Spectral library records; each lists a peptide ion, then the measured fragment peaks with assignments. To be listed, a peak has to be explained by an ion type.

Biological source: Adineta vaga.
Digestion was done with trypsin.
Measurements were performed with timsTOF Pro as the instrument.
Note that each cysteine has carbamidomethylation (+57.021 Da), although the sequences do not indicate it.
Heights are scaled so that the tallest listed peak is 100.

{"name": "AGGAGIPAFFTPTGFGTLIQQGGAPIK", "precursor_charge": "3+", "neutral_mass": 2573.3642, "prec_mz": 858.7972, "productMz": [243.109, 286.152, 314.146, 316.168, 357.250, 399.234, 409.220, 427.230, 428.290, 463.236, 524.284, 542.330, 564.283, 595.319, 653.364, 670.388, 742.385, 781.423, 792.945, 798.447, 889.457, 890.459, 911.532, 990.502, 1024.616, 1065.574, 1074.578, 1125.666, 1182.684], "ab": [10, 26, 32, 14, 39, 85, 18, 90, 14, 18, 10, 45, 51, 29, 14, 51, 22, 18, 42, 100, 17, 18, 81, 37, 31, 36, 55, 14, 17], "ann": ["internal-QGG", "a(5)+", "b(5)+", "internal-PAF", "y(3)+", "a(6)+", "b(6)-H2O+", "b(6)+", "y(4)+", "internal-PAFF", "b(7)+", "y(6)+", "internal-PAFFT", "b(8)+", "y(7)-NH3+", "y(7)+", "b(9)+", "y(8)-NH3+", "y(16)++", "y(8)+", "b(10)+", "b(10)+ isotope", "y(9)+", "b(11)+", "y(10)+", "y(21)-H2O++", "y(21)++", "y(11)+", "y(12)+"]}
Certainty: 0.99

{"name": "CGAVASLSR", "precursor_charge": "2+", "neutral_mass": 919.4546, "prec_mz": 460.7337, "productMz": [289.097, 360.172, 375.238, 388.166, 515.296, 533.305, 632.373, 703.412, 760.433], "ab": [18, 6, 5, 9, 4, 100, 46, 31, 26], "ann": ["b(3)+", "a(4)+", "y(3)+", "b(4)+", "y(5)-H2O+", "y(5)+", "y(6)+", "y(7)+", "y(8)+"]}
Certainty: 0.98

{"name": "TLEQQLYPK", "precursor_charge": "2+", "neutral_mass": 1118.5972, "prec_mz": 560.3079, "productMz": [215.139, 244.168, 368.158, 370.207, 386.170, 389.222, 407.230, 499.253, 520.312, 600.306, 648.375, 713.388, 759.400, 776.428, 876.457, 888.457, 905.472], "ab": [17, 23, 33, 11, 34, 9, 55, 58, 14, 12, 22, 10, 11, 63, 18, 16, 100], "ann": ["b(2)+", "y(2)+", "internal-EQQ-H2O", "internal-QQL", "internal-EQQ", "y(3)-H2O+", "y(3)+", "internal-LEQQ", "y(4)+", "b(5)+", "y(5)+", "b(6)+", "y(6)-NH3+", "y(6)+", "b(7)+", "y(7)-NH3+", "y(7)+"]}
Certainty: 0.99

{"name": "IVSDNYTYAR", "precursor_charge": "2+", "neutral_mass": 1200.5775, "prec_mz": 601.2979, "productMz": [409.226, 493.241, 510.269, 511.256, 529.268, 536.244, 592.296, 673.334, 787.375, 902.400, 971.427, 989.433, 1027.476, 1070.487, 1088.505], "ab": [5, 2, 20, 5, 2, 3, 5, 4, 22, 16, 6, 100, 2, 2, 15], "ann": ["y(3)+", "y(4)-NH3+", "y(4)+", "b(5)-H2O+", "b(5)+", "y(9)-NH3++", "prec-H2O++", "y(5)+", "y(6)+", "y(7)+", "y(8)-H2O+", "y(8)+", "b(9)+", "y(9)-H2O+", "y(9)+"]}
Certainty: 0.99